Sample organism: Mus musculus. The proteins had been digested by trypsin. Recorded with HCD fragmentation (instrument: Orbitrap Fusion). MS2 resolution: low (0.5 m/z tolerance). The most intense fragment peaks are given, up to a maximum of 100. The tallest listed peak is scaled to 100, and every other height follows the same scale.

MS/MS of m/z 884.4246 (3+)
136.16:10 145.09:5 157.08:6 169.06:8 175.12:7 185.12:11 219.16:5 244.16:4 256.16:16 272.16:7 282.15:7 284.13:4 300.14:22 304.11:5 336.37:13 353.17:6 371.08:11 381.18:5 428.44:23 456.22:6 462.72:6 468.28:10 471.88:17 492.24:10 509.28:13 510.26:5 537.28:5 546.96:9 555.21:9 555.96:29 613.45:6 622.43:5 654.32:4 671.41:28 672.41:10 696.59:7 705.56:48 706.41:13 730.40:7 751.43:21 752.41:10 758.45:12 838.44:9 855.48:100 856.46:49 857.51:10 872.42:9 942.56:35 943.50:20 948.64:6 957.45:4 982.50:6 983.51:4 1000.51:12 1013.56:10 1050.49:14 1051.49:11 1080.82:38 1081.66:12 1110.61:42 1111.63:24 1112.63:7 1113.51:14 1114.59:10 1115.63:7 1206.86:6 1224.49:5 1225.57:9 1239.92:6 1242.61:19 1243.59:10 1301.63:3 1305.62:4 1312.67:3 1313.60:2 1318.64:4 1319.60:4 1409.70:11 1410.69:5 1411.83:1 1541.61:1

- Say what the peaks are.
  y1 +R at 175.12, y4²⁺ +QAL at 244.16, y6 +PS at 671.41, y6²⁺ at 336.37, y7 +S at 758.45, y8 +P at 855.48, y8²⁺ at 428.44, y9 +S at 942.56, y9²⁺ at 471.88, y10 +A at 1013.56, y11 +P at 1110.61, y11²⁺ at 555.96, y12²⁺ +D at 613.45, y13 +S at 1312.67, y14 +P at 1409.70, y14²⁺ at 705.56, y20²⁺ at 1080.82, b5 at 492.24, b8 +PPW at 872.42, b9 +Q at 1000.51, b10 +L at 1113.51, b11 +E at 1242.61, b14 +PSD at 1541.61, y1-H2O at 157.08, y6-NH3 at 654.32, y8-NH3 at 838.44, b3-H2O at 272.16, b11-H2O at 1224.49, y12 or b11-NH3 at 1225.57, y6 13C at 672.41, y8 13C at 856.46, y9 13C at 943.50, y11 13C at 1111.63, b10 13C at 1114.59, b11 13C at 1243.59, y13 13C at 1313.60, y14 13C at 1410.69

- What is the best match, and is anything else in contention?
  STTDSPPWQLEPSDPASPSPSQALR [0.99]

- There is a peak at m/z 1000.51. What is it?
  Identity of m/z 1000.51: b9 - the first 9 residues (STTDSPPWQ), charge 1+.